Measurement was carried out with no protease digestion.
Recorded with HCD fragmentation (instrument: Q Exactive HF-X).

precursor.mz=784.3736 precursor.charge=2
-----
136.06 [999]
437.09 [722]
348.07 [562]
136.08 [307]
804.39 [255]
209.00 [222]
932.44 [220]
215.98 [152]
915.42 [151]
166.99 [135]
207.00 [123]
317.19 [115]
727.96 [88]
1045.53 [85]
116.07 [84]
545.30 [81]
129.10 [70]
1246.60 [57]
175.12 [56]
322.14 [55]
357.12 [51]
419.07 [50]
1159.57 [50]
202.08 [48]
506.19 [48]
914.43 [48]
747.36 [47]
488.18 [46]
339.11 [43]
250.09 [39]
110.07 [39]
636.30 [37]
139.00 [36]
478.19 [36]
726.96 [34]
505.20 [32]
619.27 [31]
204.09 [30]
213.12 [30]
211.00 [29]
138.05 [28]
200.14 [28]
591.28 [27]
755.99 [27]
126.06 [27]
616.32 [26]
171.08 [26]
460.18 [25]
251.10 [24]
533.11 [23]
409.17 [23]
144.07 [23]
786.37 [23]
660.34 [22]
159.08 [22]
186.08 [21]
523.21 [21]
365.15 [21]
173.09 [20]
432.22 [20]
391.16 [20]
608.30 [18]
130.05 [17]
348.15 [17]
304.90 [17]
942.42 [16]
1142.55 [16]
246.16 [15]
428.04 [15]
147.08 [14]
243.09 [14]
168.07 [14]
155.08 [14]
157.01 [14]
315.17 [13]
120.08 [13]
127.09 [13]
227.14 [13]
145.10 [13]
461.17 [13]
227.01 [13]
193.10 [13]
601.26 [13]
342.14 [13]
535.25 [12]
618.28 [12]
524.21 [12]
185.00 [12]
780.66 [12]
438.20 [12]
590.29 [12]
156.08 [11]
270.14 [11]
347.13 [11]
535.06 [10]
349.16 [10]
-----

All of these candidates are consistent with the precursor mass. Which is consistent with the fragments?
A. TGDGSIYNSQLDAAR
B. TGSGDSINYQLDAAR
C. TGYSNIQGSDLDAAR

C (TGYSNIQGSDLDAAR).

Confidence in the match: very high
Assigned peaks: {"136.08": "imm Y", "159.08": "b2", "175.12": "y1", "246.16": "y2", "315.17": "internal SNI", "317.19": "y3", "322.14": "b3", "347.13": "internal YSN-18", "365.15": "internal YSN", "391.16": "b4-18", "409.17": "b4", "432.22": "y4", "505.20": "b5-18", "506.19": "b5-17", "523.21": "b5", "545.30": "y5", "608.30": "a6", "619.27": "b6-17", "636.30": "b6", "660.34": "y6", "747.36": "y7", "786.37": "y8-18", "804.39": "y8", "914.43": "y9-18", "915.42": "y9-17", "932.44": "y9", "1045.53": "y10", "1142.55": "y11-17", "1159.57": "y11", "1246.60": "y12"}